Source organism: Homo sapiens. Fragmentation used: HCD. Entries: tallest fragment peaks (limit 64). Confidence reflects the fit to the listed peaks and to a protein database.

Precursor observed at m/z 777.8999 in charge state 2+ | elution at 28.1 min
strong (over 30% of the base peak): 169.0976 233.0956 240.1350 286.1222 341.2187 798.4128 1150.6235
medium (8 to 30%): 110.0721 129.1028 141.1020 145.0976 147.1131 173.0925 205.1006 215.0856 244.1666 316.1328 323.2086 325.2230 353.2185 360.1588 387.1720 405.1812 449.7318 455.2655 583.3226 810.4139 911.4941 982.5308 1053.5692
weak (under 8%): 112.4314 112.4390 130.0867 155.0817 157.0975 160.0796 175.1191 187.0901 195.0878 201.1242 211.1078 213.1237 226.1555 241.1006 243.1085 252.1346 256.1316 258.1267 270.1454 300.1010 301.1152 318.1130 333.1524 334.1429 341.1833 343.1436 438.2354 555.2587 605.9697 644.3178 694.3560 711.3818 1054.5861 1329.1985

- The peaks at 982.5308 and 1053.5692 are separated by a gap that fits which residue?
  Spacing 71.0384 -> alanine (A), residue mass 71.0371.

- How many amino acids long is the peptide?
  It has 15 residues.

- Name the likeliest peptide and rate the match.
  ATMTPAAISQQNPPK
P(correct): 0.99

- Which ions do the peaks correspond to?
  341.2187 [y(3)]; 1150.6235 [y(11)]; 798.4128 [y(7)]; 286.1222 [b(3)-H2O]; 240.1350 [internal-PAA]; 233.0956 [internal-TM]; 169.0976 [internal-PA]; 173.0925 [b(2)]; 205.1006 [internal-TM-CO]; 244.1666 [y(2)]; 141.1020 [internal-PA-CO]; 405.1812 [b(4)]; 145.0976 [a(2)]; 911.4941 [y(8)]; 129.1028 [y(1)-H2O]; 1053.5692 [y(10)]; 387.1720 [b(4)-H2O]; 982.5308 [y(9)]; 316.1328 [internal-TMT-H2O]; 455.2655 [y(4)]; 323.2086 [y(3)-H2O]; 215.0856 [internal-TM-H2O]; 147.1131 [y(1)]; 353.2185 [internal-PAAI]; 583.3226 [y(5)]; 155.0817 [b(2)-H2O]; 711.3818 [y(6)]; 252.1346 [internal-TPA-H2O]; 555.2587 [b(6)-H2O]; 438.2354 [y(4)-NH3]; 226.1555 [y(2)-H2O]; 270.1454 [internal-TPA]; 130.0867 [y(1)-NH3]; 694.3560 [y(6)-NH3]; 341.1833 [internal-TPAA]; 334.1429 [internal-TMT]; 243.1085 [internal-QN]; 201.1242 [internal-IS]